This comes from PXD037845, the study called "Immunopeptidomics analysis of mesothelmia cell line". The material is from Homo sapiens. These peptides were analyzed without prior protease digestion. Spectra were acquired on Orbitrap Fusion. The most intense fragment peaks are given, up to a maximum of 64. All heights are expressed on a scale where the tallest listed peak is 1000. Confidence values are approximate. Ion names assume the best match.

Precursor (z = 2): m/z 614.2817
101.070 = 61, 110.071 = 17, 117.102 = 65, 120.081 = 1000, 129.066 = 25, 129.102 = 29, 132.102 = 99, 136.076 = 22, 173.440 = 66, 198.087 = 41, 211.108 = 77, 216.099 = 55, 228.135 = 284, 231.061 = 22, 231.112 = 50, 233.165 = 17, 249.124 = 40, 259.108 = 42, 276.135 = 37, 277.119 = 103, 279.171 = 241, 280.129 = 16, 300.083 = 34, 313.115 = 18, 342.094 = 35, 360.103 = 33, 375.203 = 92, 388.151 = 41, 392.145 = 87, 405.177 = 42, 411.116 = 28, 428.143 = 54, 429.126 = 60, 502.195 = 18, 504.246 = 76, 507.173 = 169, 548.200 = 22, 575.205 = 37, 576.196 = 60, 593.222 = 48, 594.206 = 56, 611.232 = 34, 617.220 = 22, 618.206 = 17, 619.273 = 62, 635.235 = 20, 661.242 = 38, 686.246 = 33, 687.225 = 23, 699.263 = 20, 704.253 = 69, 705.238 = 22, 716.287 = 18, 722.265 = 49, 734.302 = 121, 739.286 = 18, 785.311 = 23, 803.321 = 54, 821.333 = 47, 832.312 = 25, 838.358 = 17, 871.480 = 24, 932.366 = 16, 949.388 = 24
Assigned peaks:
132.102  y(1)
279.171  y(2)
228.135  b(2)
375.203  b(3)
504.246  b(4)
619.273  b(5)
734.302  b(6)
821.333  b(7)
949.388  b(8)
211.108  b(2)-NH3
716.287  b(6)-H2O
803.321  b(7)-H2O
932.366  b(8)-NH3
198.087  internal SQ-H2O
216.099  internal SQ
231.061  internal DD
249.124  internal FE-CO
259.108  internal FE-H2O
276.135  internal QF
277.119  internal FE
342.094  internal EDD-H2O
360.103  internal EDD
392.145  internal FED
405.177  internal QFE
507.173  internal FEDD
101.070  Q immonium
120.081  F immonium
Top hit: VQFEDDSQFL [0.99]
Mods: none; Elemental formula: C55H78N12O20; Mass error: +2.7 ppm; Matched intensity: 71%; Cleavages seen: 8 of 9; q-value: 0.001; From protein: PHD finger protein 1 (PHF1, O43189); Location: 63-72; Observed mass: 1226.549 Da; Residues the ladder does not order: V1-Q2